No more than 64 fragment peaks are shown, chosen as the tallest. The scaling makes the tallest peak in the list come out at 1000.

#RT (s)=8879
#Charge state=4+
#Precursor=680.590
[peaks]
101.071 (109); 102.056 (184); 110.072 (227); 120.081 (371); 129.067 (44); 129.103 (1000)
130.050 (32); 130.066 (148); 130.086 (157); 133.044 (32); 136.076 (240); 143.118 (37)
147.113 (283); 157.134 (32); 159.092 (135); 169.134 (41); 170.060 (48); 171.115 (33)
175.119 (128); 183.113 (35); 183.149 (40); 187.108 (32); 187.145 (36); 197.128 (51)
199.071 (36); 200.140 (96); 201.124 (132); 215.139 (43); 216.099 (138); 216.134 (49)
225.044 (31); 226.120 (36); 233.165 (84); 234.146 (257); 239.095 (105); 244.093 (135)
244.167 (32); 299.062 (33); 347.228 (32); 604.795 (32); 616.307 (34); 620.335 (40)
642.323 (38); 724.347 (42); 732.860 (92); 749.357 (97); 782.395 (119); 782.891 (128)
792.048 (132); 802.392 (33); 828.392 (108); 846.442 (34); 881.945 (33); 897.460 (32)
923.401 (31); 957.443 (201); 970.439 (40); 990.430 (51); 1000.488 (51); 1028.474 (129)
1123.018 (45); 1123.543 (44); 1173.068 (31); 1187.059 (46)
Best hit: NEIREWEAKVQQGERDFEQISK
Estimated probability: 0.99
Mods: none
Share of listed intensity explained: 62%
Bonds covered: 12 of 21
Organism: Homo sapiens
Precursor neutral mass: 2718.331 Da
Residues whose order the peaks leave open: N1-E2, I3-E5, G13-E18
Marked peaks:
129.103,y1-H2O
120.081,imm F
147.113,y1
234.146,y2
957.443,b7
102.056,imm E
130.086,y1-NH3
216.099,a2
244.093,b2
159.092,imm W
1028.474,b8
782.891,y13 2+ M+1
782.395,y13 2+
101.071,imm Q
828.392,b6
732.860,y12 2+
1000.488,a8
216.134,y2-H2O
1187.059,b19 2+
1123.018,b18 2+
724.347,y12-NH3 2+
642.323,b5
846.442,y14 2+
881.945,y15 2+
347.228,y3
604.795,y10 2+
1173.068,y19-H2O 2+

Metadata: Taxon: Homo sapiens. The sample: material: peripheral blood mononuclear cells; treatment: untreated control; extract: cytoplasmic proteins; method: LC-MS/MS, Q Exactive. Digestion of the proteins employed trypsin. Fragmentation used: HCD.